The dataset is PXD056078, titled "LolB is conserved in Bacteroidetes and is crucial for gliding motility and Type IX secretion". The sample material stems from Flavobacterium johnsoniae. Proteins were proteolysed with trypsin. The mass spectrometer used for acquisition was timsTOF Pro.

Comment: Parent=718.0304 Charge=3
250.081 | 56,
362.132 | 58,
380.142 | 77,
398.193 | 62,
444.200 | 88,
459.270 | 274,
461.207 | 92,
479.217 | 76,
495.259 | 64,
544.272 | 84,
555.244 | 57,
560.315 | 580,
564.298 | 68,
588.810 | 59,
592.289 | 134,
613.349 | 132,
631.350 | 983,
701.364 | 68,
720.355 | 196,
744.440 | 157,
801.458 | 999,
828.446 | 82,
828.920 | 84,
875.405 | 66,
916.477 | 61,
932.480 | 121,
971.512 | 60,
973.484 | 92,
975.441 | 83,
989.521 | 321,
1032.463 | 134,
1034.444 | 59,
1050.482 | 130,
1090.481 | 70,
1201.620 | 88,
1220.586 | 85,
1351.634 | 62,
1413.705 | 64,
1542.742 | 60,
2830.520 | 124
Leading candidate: YDTVLQDGTGIGMGLATAVNR (0.99)
Molecular formula: C91H150N26O32S; Precursor error: +2.9 ppm; Bonds covered: 12 of 20; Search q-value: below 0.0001
Annotated peaks: 801.458 is y8, 631.350 is y6, 560.315 is y5, 989.521 is y10, 459.270 is y4, 720.355 is b6, 744.440 is y7, 1032.463 is b10-18, 592.289 is b5, 613.349 is y6-18, 1050.482 is b10, 932.480 is y9, 461.207 is b4-18, 1220.586 is b12, 828.920 is y17-17(2+), 975.441 is b9-18, 828.446 is y17-18(2+), 380.142 is b3, 479.217 is b4, 495.259 is y10(2+), 1351.634 is b13, 971.512 is y10-18, 1542.742 is y16-18, 362.132 is b3-18